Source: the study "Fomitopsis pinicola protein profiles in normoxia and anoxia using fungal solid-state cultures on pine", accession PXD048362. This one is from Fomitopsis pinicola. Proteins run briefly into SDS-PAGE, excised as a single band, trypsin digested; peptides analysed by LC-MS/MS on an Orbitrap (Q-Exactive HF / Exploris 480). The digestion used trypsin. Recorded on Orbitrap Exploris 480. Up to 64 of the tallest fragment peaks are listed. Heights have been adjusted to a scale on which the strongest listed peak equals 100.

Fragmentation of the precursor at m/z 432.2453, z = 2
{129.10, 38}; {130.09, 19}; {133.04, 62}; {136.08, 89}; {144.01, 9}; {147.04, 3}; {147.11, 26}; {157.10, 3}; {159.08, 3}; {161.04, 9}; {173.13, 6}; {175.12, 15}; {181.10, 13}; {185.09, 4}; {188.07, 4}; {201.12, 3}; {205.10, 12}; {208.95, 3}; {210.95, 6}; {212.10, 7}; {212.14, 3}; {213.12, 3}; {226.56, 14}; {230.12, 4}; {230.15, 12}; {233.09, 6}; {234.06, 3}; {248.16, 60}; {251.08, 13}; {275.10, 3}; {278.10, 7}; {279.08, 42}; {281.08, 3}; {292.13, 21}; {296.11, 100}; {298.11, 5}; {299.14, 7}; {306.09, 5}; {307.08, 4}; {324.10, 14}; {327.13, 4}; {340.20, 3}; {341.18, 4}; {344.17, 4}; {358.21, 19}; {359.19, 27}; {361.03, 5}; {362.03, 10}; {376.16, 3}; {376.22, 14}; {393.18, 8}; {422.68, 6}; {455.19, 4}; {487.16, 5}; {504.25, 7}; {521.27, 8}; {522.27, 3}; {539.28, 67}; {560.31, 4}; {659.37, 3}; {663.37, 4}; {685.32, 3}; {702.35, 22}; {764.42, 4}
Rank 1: VTGTSLGTK
Reliability: 95%
Mods: none; Chemical formula: C36H66N10O14; Error: +0.1 ppm; Share of listed intensity explained: 22%; Bond coverage: 5 of 8; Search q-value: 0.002; Residues whose order the peaks leave open: G3-T4, S5-G7
Ion assignments: 147.11 y1+, 248.16 y2+, 663.37 y7+, 764.42 y8+, 201.12 b2+, 359.19 b4+, 129.10 y1-H2O+, 130.09 y1-NH3+, 341.18 b4-H2O+, 173.13 a2+, 230.15 a3+